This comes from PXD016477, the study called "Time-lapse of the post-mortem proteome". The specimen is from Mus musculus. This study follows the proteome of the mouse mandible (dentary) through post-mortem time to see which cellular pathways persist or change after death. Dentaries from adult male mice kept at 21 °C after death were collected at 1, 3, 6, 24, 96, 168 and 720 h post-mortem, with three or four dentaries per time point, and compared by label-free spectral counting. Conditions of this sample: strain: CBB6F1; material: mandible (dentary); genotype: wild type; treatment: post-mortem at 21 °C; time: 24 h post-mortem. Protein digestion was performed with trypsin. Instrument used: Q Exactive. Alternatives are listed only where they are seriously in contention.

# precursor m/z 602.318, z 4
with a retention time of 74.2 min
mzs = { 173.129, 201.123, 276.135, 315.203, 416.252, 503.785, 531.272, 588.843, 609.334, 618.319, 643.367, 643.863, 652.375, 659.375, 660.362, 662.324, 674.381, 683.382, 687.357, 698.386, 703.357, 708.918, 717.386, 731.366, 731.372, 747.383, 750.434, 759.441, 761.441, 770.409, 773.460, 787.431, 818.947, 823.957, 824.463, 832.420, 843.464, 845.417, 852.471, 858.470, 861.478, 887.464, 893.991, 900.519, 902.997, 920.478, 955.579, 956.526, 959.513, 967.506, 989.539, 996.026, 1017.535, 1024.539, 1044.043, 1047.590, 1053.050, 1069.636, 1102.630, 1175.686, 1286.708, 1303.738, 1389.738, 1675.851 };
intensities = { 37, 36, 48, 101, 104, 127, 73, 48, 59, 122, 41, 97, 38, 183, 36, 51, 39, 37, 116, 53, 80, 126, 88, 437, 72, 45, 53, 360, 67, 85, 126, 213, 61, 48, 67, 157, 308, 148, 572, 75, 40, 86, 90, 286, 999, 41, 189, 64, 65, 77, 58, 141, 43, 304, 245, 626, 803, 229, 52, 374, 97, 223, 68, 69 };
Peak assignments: 315.203: y3 +PAK, 416.252: y4 +T, 531.272: y5 +D, 659.375: y6 +K, 787.431: y7 +Q, 900.519: y8 +L, 1047.590: y9 +F, 1175.686: y10 +K, 1303.738: y11 +Q, 652.375: y11++, 708.918: y12++ +L, 759.441: y13++ +T, 823.957: y14++ +E, 852.471: y15++ +G, 902.997: y16++ +T, 967.506: y17++ +E, 1024.539: y19++ +GG, 1053.050: y20++ +G, 201.123: b2 +IS, 996.026: b19++, 770.409: y7-NH3, 1286.708: y11-NH3, 643.367: y11-H2O++, 643.863: y11-NH3++, 750.434: y13-H2O++, 843.464: y15-H2O++, 893.991: y16-H2O++, 1044.043: y20-H2O++, 173.129: a2, 824.463: y14++ 13C
Ranking:
- ISTGGGETGETLQKFLQKDTPAK - near certain
Calculated monoisotopic mass: 2405.2438 Da
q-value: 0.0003
Precursor neutral mass: 2405.243 Da
Residues the ladder does not order: I1-S2, P21-K23